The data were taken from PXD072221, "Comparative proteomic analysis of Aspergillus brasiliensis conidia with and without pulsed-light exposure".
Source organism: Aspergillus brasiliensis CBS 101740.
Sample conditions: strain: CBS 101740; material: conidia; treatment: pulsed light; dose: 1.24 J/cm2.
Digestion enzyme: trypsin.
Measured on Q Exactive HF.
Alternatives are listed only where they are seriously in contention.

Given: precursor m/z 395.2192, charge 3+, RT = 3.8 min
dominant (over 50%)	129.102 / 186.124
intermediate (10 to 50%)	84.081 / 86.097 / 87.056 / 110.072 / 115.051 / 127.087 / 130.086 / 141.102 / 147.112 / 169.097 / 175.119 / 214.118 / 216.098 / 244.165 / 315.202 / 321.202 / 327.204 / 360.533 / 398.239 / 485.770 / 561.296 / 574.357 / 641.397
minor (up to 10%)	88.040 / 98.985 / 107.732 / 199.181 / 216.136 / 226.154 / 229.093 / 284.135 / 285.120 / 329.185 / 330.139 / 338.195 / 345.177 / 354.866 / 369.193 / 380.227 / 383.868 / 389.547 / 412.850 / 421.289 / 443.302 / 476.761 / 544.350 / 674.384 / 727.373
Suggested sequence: NVGGNTPTKAPK, 99%
PTMs: none; Chemical formula: C50H86N16O17; Theoretical neutral mass: 1182.6357 Da; Intensity explained: 60%; Backbone bonds with an ion: 7 of 11; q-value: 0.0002; From protein: Catalase (ASPBRDRAFT_35995, A0A1L9UYS1); Residues: 508-519; Residues the ladder does not order: N1-V2, G3-T6
Peak annotations:
m/z 84.081: immonium K-NH3
m/z 87.056: a1
m/z 129.102: y1-H2O
m/z 130.086: y1-NH3
m/z 147.112: y1
m/z 186.124: a2
m/z 214.118: b2
m/z 226.154: y2-H2O
m/z 229.093: int GGN
m/z 244.165: y2
m/z 315.202: y3
m/z 321.202: y6^2
m/z 327.204: int PTK
m/z 330.139: int GGNT
m/z 389.547: parent-NH3^3
m/z 398.239: int PTKA
m/z 443.302: y4
m/z 476.761: y10-H2O^2
m/z 485.770: y10^2
m/z 544.350: y5
m/z 641.397: y6